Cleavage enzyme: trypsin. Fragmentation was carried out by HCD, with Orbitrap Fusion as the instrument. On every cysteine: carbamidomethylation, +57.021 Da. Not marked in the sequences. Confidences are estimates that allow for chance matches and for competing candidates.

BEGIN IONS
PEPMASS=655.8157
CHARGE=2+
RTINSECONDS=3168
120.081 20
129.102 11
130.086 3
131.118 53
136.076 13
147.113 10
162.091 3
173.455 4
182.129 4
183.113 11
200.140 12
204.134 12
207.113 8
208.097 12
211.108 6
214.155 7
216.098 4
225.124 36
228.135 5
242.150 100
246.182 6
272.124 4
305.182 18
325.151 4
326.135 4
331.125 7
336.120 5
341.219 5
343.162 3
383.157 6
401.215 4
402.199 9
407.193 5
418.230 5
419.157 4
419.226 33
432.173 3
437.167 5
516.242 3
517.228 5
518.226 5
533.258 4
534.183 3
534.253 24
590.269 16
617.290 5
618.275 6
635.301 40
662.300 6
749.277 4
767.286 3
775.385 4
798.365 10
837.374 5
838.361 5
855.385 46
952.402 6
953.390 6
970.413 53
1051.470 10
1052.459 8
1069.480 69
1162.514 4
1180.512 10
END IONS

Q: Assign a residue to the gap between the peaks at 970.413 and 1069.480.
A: A residue mass of 99.068, that of valine (V), matches the observed gap of 99.067.

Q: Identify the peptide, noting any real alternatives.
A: IQVN(deam)GYTDNTGK, very strong, 99%

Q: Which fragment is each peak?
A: b2 (242.150), y10 (1069.480), y9 (970.413), y8 (855.385), y6 (635.301), b2-NH3 (225.124), y4 (419.226), y5 (534.253), y3 (305.182), y11-H2O²⁺ (590.269), imm Y (136.076), y2 (204.134), internal QV-CO (200.140), y1-H2O (129.102), y11-NH3 (1180.512), y7 (798.365), y1 (147.113), y10-H2O (1051.470), y4-NH3 (402.199), y10-NH3 (1052.459), a2 (214.155), internal TDN (331.125), y9-H2O (952.402), y9-NH3 (953.390), y6-NH3 (618.275), internal N(deam)GY (336.120), internal N(deam)GYT (437.167), y6-H2O (617.290), y5-NH3 (517.228), y8-H2O (837.374), y8-NH3 (838.361), b3 (341.219), internal QV (228.135), y4-H2O (401.215), internal NT (216.098), internal VN(deam)G (272.124), internal QVN(deam) (343.162), y1-NH3 (130.086), y5-H2O (516.242), internal TDNT (432.173)

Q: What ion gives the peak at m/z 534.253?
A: For m/z 534.253, the assignment is y5: the last 5 residues (DNTGK), charge 1+.

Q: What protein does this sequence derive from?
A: OmpA family protein (pdsO, D5REW7), residues 134 to 145.